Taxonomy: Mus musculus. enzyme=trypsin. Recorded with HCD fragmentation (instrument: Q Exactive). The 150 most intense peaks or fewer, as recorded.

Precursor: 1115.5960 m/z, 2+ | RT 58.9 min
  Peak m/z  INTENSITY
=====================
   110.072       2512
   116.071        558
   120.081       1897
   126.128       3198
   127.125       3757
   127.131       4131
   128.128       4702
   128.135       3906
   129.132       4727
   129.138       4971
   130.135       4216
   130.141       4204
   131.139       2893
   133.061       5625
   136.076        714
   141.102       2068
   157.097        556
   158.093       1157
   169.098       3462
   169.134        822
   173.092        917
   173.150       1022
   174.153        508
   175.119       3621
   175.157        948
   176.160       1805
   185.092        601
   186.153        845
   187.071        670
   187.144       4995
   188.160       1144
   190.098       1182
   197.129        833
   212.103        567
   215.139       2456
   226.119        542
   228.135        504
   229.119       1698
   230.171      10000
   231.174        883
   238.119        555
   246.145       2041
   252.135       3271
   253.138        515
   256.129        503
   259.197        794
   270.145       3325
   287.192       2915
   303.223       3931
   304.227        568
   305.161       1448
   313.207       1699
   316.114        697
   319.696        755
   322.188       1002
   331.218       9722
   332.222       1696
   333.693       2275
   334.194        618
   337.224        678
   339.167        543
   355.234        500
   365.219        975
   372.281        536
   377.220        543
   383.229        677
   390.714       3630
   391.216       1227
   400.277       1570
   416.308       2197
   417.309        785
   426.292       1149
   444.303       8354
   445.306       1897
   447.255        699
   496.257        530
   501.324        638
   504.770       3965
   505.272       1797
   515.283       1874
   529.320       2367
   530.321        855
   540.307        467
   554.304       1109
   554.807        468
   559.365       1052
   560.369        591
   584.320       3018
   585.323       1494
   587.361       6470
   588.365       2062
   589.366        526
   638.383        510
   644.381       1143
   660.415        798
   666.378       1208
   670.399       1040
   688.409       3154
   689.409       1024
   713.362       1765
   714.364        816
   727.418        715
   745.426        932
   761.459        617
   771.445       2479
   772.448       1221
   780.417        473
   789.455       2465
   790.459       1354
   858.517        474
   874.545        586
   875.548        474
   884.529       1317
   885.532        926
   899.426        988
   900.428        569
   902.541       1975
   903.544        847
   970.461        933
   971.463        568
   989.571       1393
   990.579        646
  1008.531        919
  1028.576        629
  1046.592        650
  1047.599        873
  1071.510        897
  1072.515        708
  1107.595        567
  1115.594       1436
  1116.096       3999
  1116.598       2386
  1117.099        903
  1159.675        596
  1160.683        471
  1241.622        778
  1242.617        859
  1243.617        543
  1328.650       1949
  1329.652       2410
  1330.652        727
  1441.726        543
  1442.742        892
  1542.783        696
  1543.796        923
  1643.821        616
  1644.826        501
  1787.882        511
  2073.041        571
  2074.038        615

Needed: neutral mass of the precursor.
Subtract 1.00728 from the m/z and multiply the result by 2: 2229.177 Da.

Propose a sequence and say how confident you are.
[+229.1629]-TLE[+14.0157]TTISGLTAGEEYVFR - 90%

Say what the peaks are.
120.081 (immonium F), 126.128 (tag reporter), 127.125 (tag reporter), 127.131 (tag reporter), 128.128 (tag reporter), 128.135 (tag reporter), 129.132 (tag reporter), 129.138 (tag reporter), 130.135 (tag reporter), 130.141 (tag reporter), 131.139 (tag reporter), 136.076 (immonium Y), 158.093 (y1-NH3), 173.092 (int. TA), 175.119 (y1), 187.071 (int. GE), 187.144 (int. TI-CO), 197.129 (int. TI-H2O), 215.139 (int. TI), 230.171 (cleaved tag), 231.174 (cleaved tag 13C), 303.223 (a1), 304.227 (a1 13C), 305.161 (y2-NH3), 316.114 (int. GEE), 322.188 (y2), 331.218 (b1), 332.222 (b1 13C), 416.308 (a2), 417.309 (a2 13C), 426.292 (b2-H2O), 444.303 (b2), 445.306 (b2 13C), 559.365 (a3), 560.369 (a3 13C), 584.320 (y4), 585.323 (y4 13C), 587.361 (b3), 588.365 (b3 13C), 589.366 (b3 13C2), 660.415 (a4), 670.399 (b4-H2O), 688.409 (b4), 689.409 (b4 13C), 713.362 (y5), 714.364 (y5 13C), 761.459 (a5), 771.445 (b5-H2O), 772.448 (b5-H2O 13C), 789.455 (b5), 790.459 (b5 13C), 874.545 (a6), 875.548 (a6 13C), 884.529 (b6-H2O), 885.532 (b6-H2O 13C), 899.426 (y7), 900.428 (y7 13C), 902.541 (b6), 903.544 (b6 13C), 970.461 (y8), 971.463 (y8 13C), 989.571 (b7), 990.579 (b7 13C), 1028.576 (b8-H2O), 1046.592 (b8), 1071.510 (y9), 1072.515 (y9 13C), 1115.594 (p²⁺), 1159.675 (b9), 1160.683 (b9 13C), 1241.622 (y11), 1242.617 (y11 13C), 1243.617 (y11 13C2), 1328.650 (y12), 1329.652 (y12 13C), 1330.652 (y12 13C2), 1441.726 (y13), 1542.783 (y14), 1543.796 (y14 13C), 1643.821 (y15), 1644.826 (y15 13C)

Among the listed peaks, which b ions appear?
b1, b2, b3, b4, b5, b6, b7, b8 and b9.